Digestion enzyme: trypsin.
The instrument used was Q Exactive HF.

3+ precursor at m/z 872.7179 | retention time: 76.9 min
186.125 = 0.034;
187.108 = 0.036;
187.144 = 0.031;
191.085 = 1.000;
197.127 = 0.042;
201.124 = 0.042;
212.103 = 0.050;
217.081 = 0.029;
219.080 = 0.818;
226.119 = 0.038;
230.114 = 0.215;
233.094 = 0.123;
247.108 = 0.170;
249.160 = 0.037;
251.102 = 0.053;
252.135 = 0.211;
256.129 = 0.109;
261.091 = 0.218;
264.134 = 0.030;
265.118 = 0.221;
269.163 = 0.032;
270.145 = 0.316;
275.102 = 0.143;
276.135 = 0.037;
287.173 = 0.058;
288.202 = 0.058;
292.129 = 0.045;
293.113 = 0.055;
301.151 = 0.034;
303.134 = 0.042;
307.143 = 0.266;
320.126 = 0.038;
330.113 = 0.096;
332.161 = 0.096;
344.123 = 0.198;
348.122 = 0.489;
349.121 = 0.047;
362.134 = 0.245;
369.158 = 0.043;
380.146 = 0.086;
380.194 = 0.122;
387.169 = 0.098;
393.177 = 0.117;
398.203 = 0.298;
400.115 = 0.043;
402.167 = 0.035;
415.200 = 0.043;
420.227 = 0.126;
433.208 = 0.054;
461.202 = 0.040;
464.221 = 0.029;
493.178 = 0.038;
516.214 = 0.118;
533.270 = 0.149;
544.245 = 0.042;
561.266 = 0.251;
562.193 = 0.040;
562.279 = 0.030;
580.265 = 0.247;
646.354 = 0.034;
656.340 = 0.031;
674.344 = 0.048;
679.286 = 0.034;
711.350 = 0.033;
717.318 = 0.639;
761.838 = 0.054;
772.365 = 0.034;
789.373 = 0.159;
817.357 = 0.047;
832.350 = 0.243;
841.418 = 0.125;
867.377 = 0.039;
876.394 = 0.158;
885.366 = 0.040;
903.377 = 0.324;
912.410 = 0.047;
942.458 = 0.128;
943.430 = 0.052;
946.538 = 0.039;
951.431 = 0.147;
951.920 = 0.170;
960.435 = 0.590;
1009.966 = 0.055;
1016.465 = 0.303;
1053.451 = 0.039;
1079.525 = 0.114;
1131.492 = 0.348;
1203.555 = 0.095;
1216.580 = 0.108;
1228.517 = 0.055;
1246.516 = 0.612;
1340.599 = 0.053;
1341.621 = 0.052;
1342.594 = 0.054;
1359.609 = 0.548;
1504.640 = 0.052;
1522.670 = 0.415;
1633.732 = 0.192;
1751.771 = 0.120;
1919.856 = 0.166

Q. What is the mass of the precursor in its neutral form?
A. That works out to 2615.132 Da: (m/z − 1.00728) × 3.

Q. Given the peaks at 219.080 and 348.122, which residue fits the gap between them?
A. The step is 129.042; glutamate (E) has residue mass 129.043 and matches it.

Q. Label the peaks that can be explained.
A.
307.14	y2+ +C[Carbamidomethyl]K
420.23	y3+ +L
580.27	y4+ +C[Carbamidomethyl]
717.32	y5+ +H
832.35	y6+ +D
903.38	y7+ +A
1016.47	y8+ +L
1131.49	y9+ +D
1246.52	y10+ +D
1359.61	y11+ +L
1522.67	y12+ +Y
761.84	y12++
1751.77	y14+ +TQ
876.39	y14++
1919.86	y16+ +PA
960.44	y16++
1009.97	y17++ +V
219.08	b2+ +SM
348.12	b3+ +E
885.37	y7-H2O+
1228.52	y10-H2O+
1504.64	y12-H2O+
817.36	y13-NH3++
867.38	y14-H2O++
951.43	y16-H2O++
951.92	y16-NH3++
330.11	b3-H2O+
493.18	b4-H2O+
191.09	a2+
320.13	a3+
187.11	internal-SV
197.13	internal-VP
212.10	internal-TQ-H2O
230.11	internal-TQ
233.09	internal-ME-CO
251.10	internal-YS
252.14	internal-PAT-H2O
261.09	internal-ME
264.13	internal-QY-CO
265.12	internal-EY-CO
270.15	internal-PAT
275.10	internal-EY-H2O
292.13	internal-QY
293.11	internal-EY
301.15	internal-ATQ
362.13	internal-EYS-H2O
380.15	internal-EYS
393.18	internal-TQY
398.20	internal-PATQ
561.27	internal-PATQY

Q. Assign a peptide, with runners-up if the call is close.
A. SMEYSVPATQYLDDLADHC[Carbamidomethyl]LC[Carbamidomethyl]K
Estimated probability: 99%

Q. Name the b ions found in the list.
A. b2 and b3.

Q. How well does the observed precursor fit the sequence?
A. The computed m/z is 872.7187; the error is therefore -0.9 ppm.

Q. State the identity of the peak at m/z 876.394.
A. The peak at m/z 876.394 belongs to y14++, i.e. the last 14 residues (TQYLDDLADHCLCK), charge 2+.